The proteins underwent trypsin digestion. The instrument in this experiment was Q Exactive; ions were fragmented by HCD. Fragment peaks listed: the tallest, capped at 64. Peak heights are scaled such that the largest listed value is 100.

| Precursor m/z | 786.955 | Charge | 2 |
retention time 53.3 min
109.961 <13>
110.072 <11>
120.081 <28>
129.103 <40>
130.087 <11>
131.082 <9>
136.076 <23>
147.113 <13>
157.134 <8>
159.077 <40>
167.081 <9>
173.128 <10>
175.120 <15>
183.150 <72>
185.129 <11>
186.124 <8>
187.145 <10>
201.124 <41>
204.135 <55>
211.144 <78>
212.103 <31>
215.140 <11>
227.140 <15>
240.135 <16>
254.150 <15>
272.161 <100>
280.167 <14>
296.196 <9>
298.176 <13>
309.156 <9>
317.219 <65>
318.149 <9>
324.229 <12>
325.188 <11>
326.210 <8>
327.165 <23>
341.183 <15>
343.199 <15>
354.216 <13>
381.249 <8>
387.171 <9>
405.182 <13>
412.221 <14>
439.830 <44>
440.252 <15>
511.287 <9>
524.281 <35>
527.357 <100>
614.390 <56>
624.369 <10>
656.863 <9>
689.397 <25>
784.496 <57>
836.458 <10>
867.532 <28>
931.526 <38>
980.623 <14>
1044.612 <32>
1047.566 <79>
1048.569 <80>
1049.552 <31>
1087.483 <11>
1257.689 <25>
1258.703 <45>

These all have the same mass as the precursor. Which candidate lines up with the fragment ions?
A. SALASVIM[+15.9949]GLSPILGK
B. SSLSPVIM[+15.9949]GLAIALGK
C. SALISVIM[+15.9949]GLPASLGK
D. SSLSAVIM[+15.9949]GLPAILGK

Option: A; peptide: SALASVIM[+15.9949]GLSPILGK. Matched ions (b and y): 11 for A, 3 for B, 5 for C and 3 for D.

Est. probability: 99%
Marked peaks: 147.113 is y1 | 204.135 is y2 | 317.219 is y3 | 527.357 is y5 | 614.390 is y6 | 784.496 is y8 | 931.526 is y9 | 1044.612 is y10 | 159.077 is b2 | 272.161 is b3 | 343.199 is b4 | 129.103 is y1-H2O | 130.087 is y1-NH3 | 186.124 is y2-H2O | 867.532 is y9-CH4SO | 980.623 is y10-CH4SO | 254.150 is b3-H2O | 325.188 is b4-H2O | 412.221 is b5-H2O | 511.287 is b6-H2O | 624.369 is b7-H2O | 131.082 is a2 | 280.167 is int. LSP-H2O | 298.176 is int. LSP | 318.149 is int. IM[+15.9949]G | 324.229 is int. PIL | 381.249 is int. PILG | 405.182 is int. M[+15.9949]GLS